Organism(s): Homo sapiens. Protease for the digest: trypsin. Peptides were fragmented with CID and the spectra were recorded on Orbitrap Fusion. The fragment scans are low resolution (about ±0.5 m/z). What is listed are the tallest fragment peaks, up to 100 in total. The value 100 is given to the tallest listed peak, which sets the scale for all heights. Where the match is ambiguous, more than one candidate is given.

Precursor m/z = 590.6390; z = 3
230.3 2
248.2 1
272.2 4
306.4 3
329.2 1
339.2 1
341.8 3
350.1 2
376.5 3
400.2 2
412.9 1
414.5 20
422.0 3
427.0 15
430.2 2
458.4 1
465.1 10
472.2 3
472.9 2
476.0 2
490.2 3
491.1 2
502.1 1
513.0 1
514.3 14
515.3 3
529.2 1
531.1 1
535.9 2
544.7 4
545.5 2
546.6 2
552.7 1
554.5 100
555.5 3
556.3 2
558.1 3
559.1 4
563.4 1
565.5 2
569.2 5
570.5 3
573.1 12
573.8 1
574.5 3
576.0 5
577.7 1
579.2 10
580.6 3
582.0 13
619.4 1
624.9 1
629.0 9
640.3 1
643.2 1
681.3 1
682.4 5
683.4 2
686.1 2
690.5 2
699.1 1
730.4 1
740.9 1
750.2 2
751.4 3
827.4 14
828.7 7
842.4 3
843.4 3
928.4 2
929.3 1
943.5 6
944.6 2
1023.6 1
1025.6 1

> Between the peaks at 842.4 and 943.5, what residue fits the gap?
Gap: 101.1 | Match: threonine (T) | Residue mass: 101.0

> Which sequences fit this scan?
1. [TMT6plex]-GAGVPAC[Carbamidomethyl]TPC[Carbamidomethyl]K[Acetyl]QPR (prob. 99%)

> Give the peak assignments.
y2 +PR (272.2), y3 +Q (400.2), y4 +K[Acetyl] (570.5), y6 +PC[Carbamidomethyl] (827.4), y6²⁺ (414.5), y7 +T (928.4), y7²⁺ (465.1), y8²⁺ +C[Carbamidomethyl] (544.7), y10²⁺ +PA (629.0), b4 (514.3), b6 +PA (682.4), b7 +C[Carbamidomethyl] (842.4), b8 +T (943.5), b4 iso1 (515.3), b6 iso1 (683.4), y7 iso1 (929.3), b8 iso1 (944.6)

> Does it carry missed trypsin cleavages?
No missed sites.

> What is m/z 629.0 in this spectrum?
m/z 629.0, ion y10²⁺, the last 10 residues (PACTPCKQPR), charge 2+.

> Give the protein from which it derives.
F-box/LRR-repeat protein 17 (FBXL17, Q9UF56), residues 201 to 214.